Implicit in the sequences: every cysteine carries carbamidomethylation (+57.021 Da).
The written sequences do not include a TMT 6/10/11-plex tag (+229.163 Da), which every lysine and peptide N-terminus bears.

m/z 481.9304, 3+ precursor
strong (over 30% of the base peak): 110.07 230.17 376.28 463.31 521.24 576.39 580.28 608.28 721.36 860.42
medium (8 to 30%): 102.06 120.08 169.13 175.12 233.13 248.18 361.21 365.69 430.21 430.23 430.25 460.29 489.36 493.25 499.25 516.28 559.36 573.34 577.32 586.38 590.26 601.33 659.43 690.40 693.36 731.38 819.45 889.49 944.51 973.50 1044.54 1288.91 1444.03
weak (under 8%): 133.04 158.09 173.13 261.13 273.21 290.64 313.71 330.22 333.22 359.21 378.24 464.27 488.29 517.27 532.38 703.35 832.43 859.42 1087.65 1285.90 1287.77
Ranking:
1) MCSLM(+15.99)LSK, probability 99%
Modified residues: oxidation on M5
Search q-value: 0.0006
Protein match: Eukaryotic translation initiation factor 4 gamma 2 (EIF4G2, P78344)
Protein positions: 281-288
Observed mass: 1442.769 Da
Order taken from the database: none
Peak assignments:
m/z 376.28: y1
m/z 463.31: y2
m/z 576.39: y3
m/z 361.21: b1
m/z 521.24: b2
m/z 608.28: b3
m/z 721.36: b4
m/z 659.43: y4-CH4SO
m/z 590.26: b3-H2O
m/z 703.35: b4-H2O
m/z 333.22: a1
m/z 493.25: a2
m/z 580.28: a3
m/z 693.36: a4
m/z 233.13: int(LM(+15.99)-CO)
m/z 261.13: int(LM(+15.99))
m/z 133.04: immonium C(cam)
m/z 230.17: cleaved tag

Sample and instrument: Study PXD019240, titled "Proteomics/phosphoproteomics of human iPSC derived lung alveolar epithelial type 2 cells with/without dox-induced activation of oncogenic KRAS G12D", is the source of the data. The sample was obtained from Homo sapiens. Sample details: strain: iPSC line with NKX2-1 GFP and SFTPC tdTomato reporters; material: iPSC-derived alveolar epithelial type 2 cells; genotype: doxycycline-inducible KRAS G12D in AAVS1; extract: whole proteome; tmt mix: doxycycline vs vehicle. Digestion enzyme: trypsin. Note that the instrument was Q Exactive HF-X. Multiply charged fragments may be listed at their singly charged m/z, since the data were charge-deconvoluted.